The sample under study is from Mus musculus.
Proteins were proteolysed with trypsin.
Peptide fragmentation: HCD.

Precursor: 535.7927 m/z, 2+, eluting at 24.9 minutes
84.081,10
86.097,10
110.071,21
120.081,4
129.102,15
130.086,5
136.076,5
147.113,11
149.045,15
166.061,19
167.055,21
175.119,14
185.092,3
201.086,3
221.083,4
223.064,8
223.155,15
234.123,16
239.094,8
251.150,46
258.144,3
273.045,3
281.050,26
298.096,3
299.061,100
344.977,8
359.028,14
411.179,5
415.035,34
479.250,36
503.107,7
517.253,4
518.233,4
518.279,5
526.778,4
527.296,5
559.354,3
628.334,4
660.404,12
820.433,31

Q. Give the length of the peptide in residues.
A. Its length is 9 residues.

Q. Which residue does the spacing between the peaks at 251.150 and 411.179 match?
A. The distance between the peaks is 160.029, which fits the residue mass of cysteine (C) with carbamidomethylation, 160.031.

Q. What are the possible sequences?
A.
- LHC[Carbamidomethyl]TTAVIR (very strong)

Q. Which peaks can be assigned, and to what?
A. [(175.119, "y1"), (559.354, "y5"), (660.404, "y6"), (820.433, "y7"), (479.250, "y8²⁺"), (251.150, "b2"), (411.179, "b3"), (223.155, "a2"), (86.097, "imm. L/I"), (110.071, "imm. H")]

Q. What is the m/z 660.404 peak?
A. The peak at m/z 660.404 is the ion y6, which here means the last 6 residues (TTAVIR), charge 1+.

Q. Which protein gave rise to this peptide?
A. Interleukin-18 (Il18, P70380), residues 40 to 48.

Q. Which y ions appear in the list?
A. y1, y5, y6, y7 and y8.